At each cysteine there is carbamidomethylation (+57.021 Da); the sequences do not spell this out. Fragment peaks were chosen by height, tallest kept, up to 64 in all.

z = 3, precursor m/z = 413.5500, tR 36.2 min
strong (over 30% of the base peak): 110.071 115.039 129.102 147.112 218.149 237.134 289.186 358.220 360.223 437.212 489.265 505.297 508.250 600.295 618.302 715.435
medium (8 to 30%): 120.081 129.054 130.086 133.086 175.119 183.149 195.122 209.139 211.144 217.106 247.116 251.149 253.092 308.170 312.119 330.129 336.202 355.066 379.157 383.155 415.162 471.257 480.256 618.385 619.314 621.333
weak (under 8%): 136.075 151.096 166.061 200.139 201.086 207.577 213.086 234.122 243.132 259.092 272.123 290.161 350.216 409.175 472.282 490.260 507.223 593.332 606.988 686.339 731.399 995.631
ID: HVAEALEEAAAK
Estimated probability: 0.99
Next best: nothing close
Modified residues: none | Chemical formula: C53H87N15O19 | Mass error: -1.7 ppm | Source protein: DNA-binding protein REPIN1 (REPIN1, Q9BWE0) | Location: 199-210 | Taxon: Homo sapiens | Residues the ladder does not order: H1-V2
Identified fragments: 147.112: y(1), 218.149: y(2), 289.186: y(3), 360.223: y(4), 489.265: y(5), 618.302: y(6), 237.134: b(2), 308.170: b(3), 437.212: b(4), 508.250: b(5), 621.333: b(6), 129.102: y(1)-H2O, 130.086: y(1)-NH3, 200.139: y(2)-H2O, 471.257: y(5)-H2O, 600.295: y(6)-H2O, 290.161: b(3)-H2O, 209.139: a(2), 480.256: a(5), 201.086: internal-AE, 243.132: internal-LE, 259.092: internal-EE, 272.123: internal-AEA, 312.119: internal-EEA-H2O, 330.129: internal-EEA, 110.071: Imm-H

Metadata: Species of origin: Homo sapiens. The peptide ions were fragmented by HCD.